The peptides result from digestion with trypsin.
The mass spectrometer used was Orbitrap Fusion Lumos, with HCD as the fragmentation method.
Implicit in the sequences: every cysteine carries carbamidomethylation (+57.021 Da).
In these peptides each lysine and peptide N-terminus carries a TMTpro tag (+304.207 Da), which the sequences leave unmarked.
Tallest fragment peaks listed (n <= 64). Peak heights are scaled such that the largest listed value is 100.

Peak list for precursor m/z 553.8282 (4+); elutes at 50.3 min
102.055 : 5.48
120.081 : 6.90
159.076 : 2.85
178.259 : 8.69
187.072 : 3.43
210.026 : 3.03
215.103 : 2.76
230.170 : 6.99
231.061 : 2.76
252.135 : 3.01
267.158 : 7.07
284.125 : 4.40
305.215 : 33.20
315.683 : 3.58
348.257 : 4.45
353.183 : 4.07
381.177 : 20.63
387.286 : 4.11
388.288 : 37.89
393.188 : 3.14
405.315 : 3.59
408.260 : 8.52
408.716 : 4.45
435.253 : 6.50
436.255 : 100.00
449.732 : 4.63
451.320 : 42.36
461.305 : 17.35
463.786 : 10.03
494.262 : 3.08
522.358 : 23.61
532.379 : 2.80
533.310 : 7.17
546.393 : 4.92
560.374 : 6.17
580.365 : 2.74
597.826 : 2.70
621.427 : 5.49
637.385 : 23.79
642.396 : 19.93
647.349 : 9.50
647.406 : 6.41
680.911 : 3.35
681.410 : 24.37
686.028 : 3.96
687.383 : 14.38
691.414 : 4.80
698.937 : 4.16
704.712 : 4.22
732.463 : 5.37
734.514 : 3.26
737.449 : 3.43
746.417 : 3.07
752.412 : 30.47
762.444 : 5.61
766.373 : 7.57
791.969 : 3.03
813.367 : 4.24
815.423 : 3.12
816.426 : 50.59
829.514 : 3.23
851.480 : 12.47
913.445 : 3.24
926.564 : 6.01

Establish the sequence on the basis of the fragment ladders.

The precursor at m/z 553.8282 with charge 4+ has a neutral mass of 2211.284 Da.

y ladder, starting at 19.018 for water plus a proton, read from the C-terminus:
y1 451.320: +432.302 = K(+304.21)
y2 522.358: +71.038 = A
y3 637.385: +115.027 = D
y4 752.412: +115.027 = D
y5 851.480: +99.068 = V
The gap from the last y ion to the whole peptide (MH+) is 1360.81, which corresponds to a gap of unknown composition

With a proton (1.007) as the starting point, the b ladder from the N-terminus reads:
b1 436.255: +435.248 = M with the terminal +304.21
b2 533.310: +97.055 = P
b4 687.383: +154.073 = possibly G + P (order not shown)
b5 816.426: +129.043 = E

Across the two ladders, b 816.426 to the complement of y 851.480: 545.39 = possibly K(+304.21) + L/I (order not shown)

Reading, N- to C-terminus: MP[154.073]E[545.39]VDDAK (unresolved stretches are given as masses).

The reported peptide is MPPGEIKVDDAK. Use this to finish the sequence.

PG accounts for the 154.073 gap (calc. 154.074).
IK(+304.21) accounts for the 545.39 gap (calc. 545.386).
Peptide mass: 2211.275 Da (calculated).

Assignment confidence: 0.99
Peak annotations:
- 102.055: E immonium
- 159.076: int GE-CO
- 187.072: int GE
- 215.103: int VD
- 231.061: int DD
- 252.135: int PPG
- 284.125: int PGE
- 305.215: tag ion
- 381.177: int PPGE
- 408.260: a1
- 436.255: b1
- 451.320: y1
- 494.262: int PPGEI
- 522.358: y2
- 532.379: int KV
- 533.310: b2
- 546.393: int IK
- 637.385: y3
- 642.396: y6^2
- 647.406: int KVD
- 681.410: b7^2
- 687.383: b4
- 698.937: y7^2
- 732.463: int GEIK
- 752.412: y4
- 791.969: y9^2
- 816.426: b5
- 829.514: int PGEIK
- 851.480: y5
- 926.564: int PPGEIK